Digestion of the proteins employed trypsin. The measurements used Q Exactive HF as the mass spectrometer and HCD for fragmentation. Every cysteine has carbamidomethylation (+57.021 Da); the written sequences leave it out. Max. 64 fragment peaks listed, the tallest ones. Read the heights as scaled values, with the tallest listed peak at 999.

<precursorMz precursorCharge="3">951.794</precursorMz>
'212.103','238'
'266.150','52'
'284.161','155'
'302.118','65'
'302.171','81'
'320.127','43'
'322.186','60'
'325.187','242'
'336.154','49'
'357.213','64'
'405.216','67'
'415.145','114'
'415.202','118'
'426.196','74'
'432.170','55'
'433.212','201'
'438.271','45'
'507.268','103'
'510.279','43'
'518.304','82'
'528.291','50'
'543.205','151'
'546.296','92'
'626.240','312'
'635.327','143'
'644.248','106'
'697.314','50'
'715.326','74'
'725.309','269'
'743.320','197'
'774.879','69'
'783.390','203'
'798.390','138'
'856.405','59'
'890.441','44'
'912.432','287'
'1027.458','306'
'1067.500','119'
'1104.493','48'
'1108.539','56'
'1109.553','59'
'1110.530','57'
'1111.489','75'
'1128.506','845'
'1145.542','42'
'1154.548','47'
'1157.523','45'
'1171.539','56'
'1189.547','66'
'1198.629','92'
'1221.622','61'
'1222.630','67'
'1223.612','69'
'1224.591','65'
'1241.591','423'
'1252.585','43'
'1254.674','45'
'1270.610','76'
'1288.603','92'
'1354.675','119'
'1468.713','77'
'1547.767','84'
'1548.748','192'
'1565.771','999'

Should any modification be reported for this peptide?
Negative.

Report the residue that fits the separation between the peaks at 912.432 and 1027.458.
Observed difference: 115.026. Matching residue: aspartate (D). Residue mass: 115.027.

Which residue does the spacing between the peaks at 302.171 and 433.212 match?
The separation is 131.041, consistent with methionine (M) at residue mass 131.040.

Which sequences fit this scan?
LSTMIPSDDQTVPNLLTDNYQNAFR (99%)

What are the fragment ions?
y(13) = 1565.771, y(9) = 1128.506, y(10) = 1241.591, y(8) = 1027.458, y(7) = 912.432, internal-PNL = 325.187, internal-PN = 212.103, y(13)++ = 783.390, b(4) = 433.212, y(13)-NH3 = 1548.748, b(3)-H2O = 284.161, internal-PSDDQ = 543.205, y(5) = 635.327, y(6) = 798.390, y(11) = 1354.675, b(4)-H2O = 415.202, internal-PSDD = 415.145, internal-PSDDQT = 644.248, y(4) = 507.268, b(12) = 1288.603, b(5) = 546.296, y(13)-H2O = 1547.767, a(5) = 518.304, b(3) = 302.171, y(12) = 1468.713, b(12)-H2O = 1270.610, y(9)-NH3 = 1111.489, y(13)-NH3++ = 774.879, a(4) = 405.216, b(11) = 1189.547, internal-STM-H2O = 302.118, y(2) = 322.186, b(11)-H2O = 1171.539, y(20)++ = 1154.548, internal-PNLL = 438.271, internal-STM = 320.127, y(20)-H2O++ = 1145.542

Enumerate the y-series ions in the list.
y2, y4, y5, y6, y7, y8, y9, y10, y11, y12, y13 and y20.

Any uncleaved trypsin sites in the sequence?
Zero missed sites.

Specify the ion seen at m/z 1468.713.
m/z 1468.713 is y(12): the last 12 residues (NLLTDNYQNAFR), charge 1+.